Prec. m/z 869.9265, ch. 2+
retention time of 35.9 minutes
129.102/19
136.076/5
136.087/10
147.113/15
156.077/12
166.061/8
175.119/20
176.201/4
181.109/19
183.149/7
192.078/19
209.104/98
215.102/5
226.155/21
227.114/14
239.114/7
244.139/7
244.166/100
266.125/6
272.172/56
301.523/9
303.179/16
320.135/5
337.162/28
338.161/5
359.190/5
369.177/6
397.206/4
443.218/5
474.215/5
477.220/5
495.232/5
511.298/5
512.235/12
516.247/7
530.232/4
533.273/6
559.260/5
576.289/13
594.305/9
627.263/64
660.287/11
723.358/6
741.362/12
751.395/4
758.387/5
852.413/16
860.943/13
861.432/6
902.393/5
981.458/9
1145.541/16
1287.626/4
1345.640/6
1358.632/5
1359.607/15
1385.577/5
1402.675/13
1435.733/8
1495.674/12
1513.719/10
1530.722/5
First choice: AHQGTVFQPLGEDDPK
Confidence: confident, 99%
Modifications: none
Backbone bonds with an ion: 11 of 15
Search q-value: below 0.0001
Protein match: Serine/threonine protein kinase (OGH68_30570, A0ABY6IED4)
Residues: 5-20
Residues the ladder does not order: A1-H2, Q8-L10, G11-E12
Annotation: 129.10 [y1-18], 147.11 [y1], 181.11 [a2], 209.10 [b2], 226.16 [y2-18], 244.17 [y2], 266.13 [internal HQ], 320.14 [b3-17], 337.16 [b3], 359.19 [y3], 397.21 [internal PLGE], 474.22 [y4], 477.22 [b5-18], 495.23 [b5], 512.24 [internal PLGED], 576.29 [b6-18], 594.31 [b6], 627.26 [internal PLGEDD], 660.29 [y6], 723.36 [b7-18], 741.36 [b7], 852.41 [b8-17], 981.46 [y9-17], 1145.54 [y10], 1345.64 [y12], 1402.68 [y13], 1495.67 [b14], 1513.72 [y14-17], 1530.72 [y14]

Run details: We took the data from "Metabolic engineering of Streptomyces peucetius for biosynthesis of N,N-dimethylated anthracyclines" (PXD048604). Source species: Streptomyces peucetius subsp. caesius. Digestion: trypsin. These are HCD spectra acquired on Q Exactive HF.